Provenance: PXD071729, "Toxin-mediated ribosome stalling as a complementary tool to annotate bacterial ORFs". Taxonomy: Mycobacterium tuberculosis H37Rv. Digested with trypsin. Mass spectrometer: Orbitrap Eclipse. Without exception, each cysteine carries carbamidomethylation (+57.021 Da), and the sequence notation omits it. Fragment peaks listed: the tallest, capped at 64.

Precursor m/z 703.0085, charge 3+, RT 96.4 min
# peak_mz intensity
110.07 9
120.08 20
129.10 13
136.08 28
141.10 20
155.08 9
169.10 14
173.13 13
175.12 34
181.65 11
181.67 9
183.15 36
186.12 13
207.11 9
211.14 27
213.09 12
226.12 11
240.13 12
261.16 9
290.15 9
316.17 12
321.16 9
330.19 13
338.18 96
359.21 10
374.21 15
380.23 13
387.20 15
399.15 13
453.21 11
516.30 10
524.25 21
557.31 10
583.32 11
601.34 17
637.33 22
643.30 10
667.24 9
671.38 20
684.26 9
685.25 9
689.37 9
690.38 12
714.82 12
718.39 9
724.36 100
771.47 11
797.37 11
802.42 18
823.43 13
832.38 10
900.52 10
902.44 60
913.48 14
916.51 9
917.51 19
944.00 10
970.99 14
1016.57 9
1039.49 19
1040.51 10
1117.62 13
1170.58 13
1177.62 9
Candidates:
1. APAFTLPDADGNNVSLADYR | 0.99
Chemical formula: C92H139N25O32 | Matched intensity: 51% | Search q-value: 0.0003 | Protein's organism: Mycobacterium tuberculosis | Neutral mass: 2106.004 Da
Labelled peaks: 120.08: immonium F, 136.08: immonium Y, 141.10: a2, 169.10: b2, 175.12: y1, 183.15: LP-CO internal, 211.14: LP internal, 213.09: PD internal, 240.13: b3, 316.17: PAF internal, 321.16: y2-NH3, 338.18: y2, 359.21: a4, 387.20: b4, 399.15: PDAD internal, 453.21: y3, 524.25: y4, 583.32: b6-H2O, 601.34: b6, 637.33: y5, 724.36: y6, 823.43: y7